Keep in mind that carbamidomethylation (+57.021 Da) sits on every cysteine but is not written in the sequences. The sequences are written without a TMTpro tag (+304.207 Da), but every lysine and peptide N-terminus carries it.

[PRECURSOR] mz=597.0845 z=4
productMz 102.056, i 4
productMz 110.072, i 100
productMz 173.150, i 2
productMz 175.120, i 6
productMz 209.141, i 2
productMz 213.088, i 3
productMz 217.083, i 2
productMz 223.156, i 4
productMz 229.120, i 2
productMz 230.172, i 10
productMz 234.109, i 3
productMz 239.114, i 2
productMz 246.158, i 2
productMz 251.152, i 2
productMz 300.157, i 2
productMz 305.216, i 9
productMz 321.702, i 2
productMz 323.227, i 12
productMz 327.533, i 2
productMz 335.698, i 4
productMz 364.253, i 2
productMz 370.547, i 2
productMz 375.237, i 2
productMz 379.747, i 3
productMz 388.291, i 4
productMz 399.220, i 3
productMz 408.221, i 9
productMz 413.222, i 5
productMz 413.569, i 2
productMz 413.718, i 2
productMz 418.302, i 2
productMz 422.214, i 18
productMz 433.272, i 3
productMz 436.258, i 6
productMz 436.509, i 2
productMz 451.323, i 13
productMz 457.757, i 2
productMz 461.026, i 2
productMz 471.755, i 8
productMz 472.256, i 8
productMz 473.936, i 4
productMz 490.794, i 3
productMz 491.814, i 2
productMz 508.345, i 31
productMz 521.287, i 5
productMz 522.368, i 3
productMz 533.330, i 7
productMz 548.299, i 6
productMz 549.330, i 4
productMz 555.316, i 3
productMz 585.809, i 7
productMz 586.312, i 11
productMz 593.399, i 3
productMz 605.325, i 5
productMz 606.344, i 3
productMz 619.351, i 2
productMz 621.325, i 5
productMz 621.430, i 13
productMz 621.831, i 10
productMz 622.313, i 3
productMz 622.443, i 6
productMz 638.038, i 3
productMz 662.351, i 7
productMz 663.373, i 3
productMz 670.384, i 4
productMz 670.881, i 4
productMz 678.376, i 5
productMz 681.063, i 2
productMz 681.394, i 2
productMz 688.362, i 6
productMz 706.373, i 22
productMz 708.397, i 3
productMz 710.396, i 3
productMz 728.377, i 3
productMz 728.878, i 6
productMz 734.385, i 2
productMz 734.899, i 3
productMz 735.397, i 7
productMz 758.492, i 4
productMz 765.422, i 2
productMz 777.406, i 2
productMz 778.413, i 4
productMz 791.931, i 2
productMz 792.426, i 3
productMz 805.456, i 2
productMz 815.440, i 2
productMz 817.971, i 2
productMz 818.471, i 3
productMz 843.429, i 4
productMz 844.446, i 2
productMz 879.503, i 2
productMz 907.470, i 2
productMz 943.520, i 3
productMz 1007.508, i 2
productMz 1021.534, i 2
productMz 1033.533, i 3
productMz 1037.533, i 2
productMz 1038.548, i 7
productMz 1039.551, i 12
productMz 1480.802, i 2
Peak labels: imm(H) 110.072, y2 508.345, b4 706.373, b5++ 422.214, y1 451.323, y3 621.430, intact tag 305.216, b6++ isotope 472.256, b6++ 471.755, b10-NH3++ 662.351, b8++ 585.809, b4-H2O 688.362, b2 548.299, b9++ 621.325, b7++ 521.287, b3 605.325, a4 678.376, b5 843.429, y4 758.492, int(HI-CO) 223.156, imm(E) 102.056, b1 433.272, b11++ 728.377, y4++ 379.747, int(VEA) 300.157, int(TH) 239.114, int(VE) 229.120, int(HI) 251.152, a5 815.440
Sequences that fit:
- QDGTHVVEAVDATHIGK (high)
Molecular formula: C91[13C]14H171N25[15N]4O33
Theoretical neutral mass: 2384.2945 Da
Mass error: +6.0 ppm
Explained intensity: 54%
Bond coverage: 14 of 16
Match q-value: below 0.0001
Protein match: Coagulation factor XIII A chain (F13a1, Q8BH61)
Taxon: Mus musculus
Neutral mass: 2384.309 Da
Residues the ladder does not order: V10-D11, A12-T13

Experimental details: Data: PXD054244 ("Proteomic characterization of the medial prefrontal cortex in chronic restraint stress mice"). Species sampled: Mus musculus. Sample conditions: material: medial prefrontal cortex. Proteins were cut into peptides with trypsin. The instrument used was Orbitrap Fusion Lumos.